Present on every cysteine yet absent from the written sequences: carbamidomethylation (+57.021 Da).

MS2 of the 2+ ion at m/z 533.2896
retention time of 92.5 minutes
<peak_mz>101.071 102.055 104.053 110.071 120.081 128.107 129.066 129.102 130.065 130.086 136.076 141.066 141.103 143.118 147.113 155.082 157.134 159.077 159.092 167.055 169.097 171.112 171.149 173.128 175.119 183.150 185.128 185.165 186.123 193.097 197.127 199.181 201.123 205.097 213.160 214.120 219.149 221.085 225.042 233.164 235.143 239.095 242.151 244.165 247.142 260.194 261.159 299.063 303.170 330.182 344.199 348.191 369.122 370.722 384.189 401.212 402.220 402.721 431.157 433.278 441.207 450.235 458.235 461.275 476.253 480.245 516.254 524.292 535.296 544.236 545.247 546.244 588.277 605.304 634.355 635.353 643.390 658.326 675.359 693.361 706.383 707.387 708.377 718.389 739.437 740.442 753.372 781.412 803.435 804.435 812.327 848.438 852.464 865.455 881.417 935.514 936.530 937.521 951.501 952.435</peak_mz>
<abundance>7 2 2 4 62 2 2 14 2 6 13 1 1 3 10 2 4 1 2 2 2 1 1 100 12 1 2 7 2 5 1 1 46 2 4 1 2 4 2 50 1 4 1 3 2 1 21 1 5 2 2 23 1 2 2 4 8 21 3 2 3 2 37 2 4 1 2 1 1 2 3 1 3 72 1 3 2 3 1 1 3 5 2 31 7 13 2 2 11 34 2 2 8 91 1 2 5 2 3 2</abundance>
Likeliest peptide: TVFLFGPER [0.99]
Calculated mass: 1064.5655 Da | Explained intensity: 66% | Backbone bonds with an ion: 6 of 8 | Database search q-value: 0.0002 | Protein: Hydrolase (RL0885, Q1MKX2) | Species: Rhizobium johnstonii | Measured neutral mass: 1064.565 Da | Stretches of unproven order: T1-V2, P7-E8
Peak annotations:
mz,ion
173.128,a2
865.455,y7
605.304,y5
120.081,Imm-F
233.164,internal FL-CO
201.123,b2
458.235,y4
718.389,y6
348.191,b3
261.159,internal FL
175.119,y1
401.212,y3
588.277,y5-NH3
441.207,y4-NH3
102.055,Imm-E
330.182,b3-H2O
155.082,internal GP
461.275,b4
219.149,internal VF-CO
247.142,internal VF
384.189,y3-NH3
205.097,internal FG
433.278,a4

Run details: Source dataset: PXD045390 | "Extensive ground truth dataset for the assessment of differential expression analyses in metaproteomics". Proteolysis: trypsin. Instrument used: Orbitrap Exploris 480. Fragmentation used: HCD.